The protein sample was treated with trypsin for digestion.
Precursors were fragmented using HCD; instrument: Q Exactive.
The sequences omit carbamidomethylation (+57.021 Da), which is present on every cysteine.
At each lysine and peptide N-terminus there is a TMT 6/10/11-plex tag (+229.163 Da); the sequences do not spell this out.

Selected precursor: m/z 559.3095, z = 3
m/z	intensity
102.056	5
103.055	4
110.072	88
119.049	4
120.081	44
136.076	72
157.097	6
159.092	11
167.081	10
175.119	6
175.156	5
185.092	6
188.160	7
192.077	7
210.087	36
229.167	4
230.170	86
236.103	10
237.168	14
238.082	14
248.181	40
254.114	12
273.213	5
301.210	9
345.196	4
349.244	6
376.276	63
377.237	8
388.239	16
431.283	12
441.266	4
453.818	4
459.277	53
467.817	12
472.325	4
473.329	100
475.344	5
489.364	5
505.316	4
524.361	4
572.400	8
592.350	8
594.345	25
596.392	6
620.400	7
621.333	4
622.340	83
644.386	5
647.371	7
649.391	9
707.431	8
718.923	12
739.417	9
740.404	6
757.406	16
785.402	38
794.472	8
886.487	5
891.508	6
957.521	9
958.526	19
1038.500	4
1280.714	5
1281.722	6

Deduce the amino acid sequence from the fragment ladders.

In neutral form, the 3+ precursor at m/z 559.3095 has a mass of 1674.907 Da.

The y ladder begins at 19.018 (water plus a proton) and is read from the C-terminus:
y1 376.276: +357.258 = K(+229.16)
y2 473.329: +97.053 = P
y3 620.400: +147.071 = F
y4 707.431: +87.031 = S
y6 891.508: +184.077 = a gap, perhaps P + S
Gap from the last y ion to MH+: 784.41 = an unread stretch

With a proton (1.007) as the starting point, the b ladder from the N-terminus reads:
b1 301.210: +300.203 = A with the terminal +229.16
b2 388.239: +87.029 = S
b3 459.277: +71.038 = A
b4 622.340: +163.063 = Y
b5 785.402: +163.062 = Y

The steps fix ASAYY[184.077]SFPK, where a mass stands for residues that they leave open.

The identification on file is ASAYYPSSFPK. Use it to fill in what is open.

PS weighs 184.085, for the gap of 184.077.
Total: 1674.902 Da calculated, 1674.907 Da from the precursor.

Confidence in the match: confident
Ion assignments: 473.329 is y2; 230.170 is cleaved tag; 622.340 is b4; 136.076 is immonium Y; 376.276 is y1; 459.277 is b3; 120.081 is immonium F; 785.402 is b5; 594.345 is a4; 757.406 is a5; 388.239 is b2; 237.168 is y2++; 431.283 is a3; 167.081 is internal-PS-H2O; 301.210 is b1; 707.431 is y4; 620.400 is y3; 185.092 is internal-PS; 157.097 is internal-PS-CO; 891.508 is y6; 273.213 is a1; 441.266 is b3-H2O; 1038.500 is b8-H2O